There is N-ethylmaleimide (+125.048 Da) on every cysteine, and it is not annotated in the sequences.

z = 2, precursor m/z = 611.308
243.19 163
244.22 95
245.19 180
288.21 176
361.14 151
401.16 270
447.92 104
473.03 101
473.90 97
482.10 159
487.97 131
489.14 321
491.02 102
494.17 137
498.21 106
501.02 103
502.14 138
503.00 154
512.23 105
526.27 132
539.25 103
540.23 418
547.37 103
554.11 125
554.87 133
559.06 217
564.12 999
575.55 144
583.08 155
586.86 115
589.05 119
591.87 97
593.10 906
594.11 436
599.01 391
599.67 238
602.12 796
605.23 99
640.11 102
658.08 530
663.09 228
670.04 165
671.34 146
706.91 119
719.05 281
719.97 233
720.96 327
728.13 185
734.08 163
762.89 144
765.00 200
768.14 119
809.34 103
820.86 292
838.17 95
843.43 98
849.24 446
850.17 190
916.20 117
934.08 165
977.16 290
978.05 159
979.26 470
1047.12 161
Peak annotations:
401.16  y(3)
564.12  y(4)
663.09  y(5)
734.08  y(6)
849.24  y(7)
977.16  y(8)
489.14  y(8)++
487.97  b(4)
559.06  b(5)
658.08  b(6)
934.08  b(8)
1047.12  b(9)
640.11  b(6)-H2O
916.20  b(8)-H2O
602.12  precursor-H2O++
850.17  y(7) 13C
978.05  y(8) 13C
Likeliest peptide: DEQDAVYIIR
Confidence: 0.99
Mods: none | Formula: C53H84N14O19 | Monoisotopic mass: 1220.6037 Da | Matched intensity: 38% | Bond coverage: 8 of 9 | Observed mass: 1220.601 Da

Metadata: The digest was prepared with trypsin. The fragmentation method was CID, and the measurements were made on Orbitrap Fusion Lumos. Fragments were measured at unit resolution, so match them within 0.5 m/z.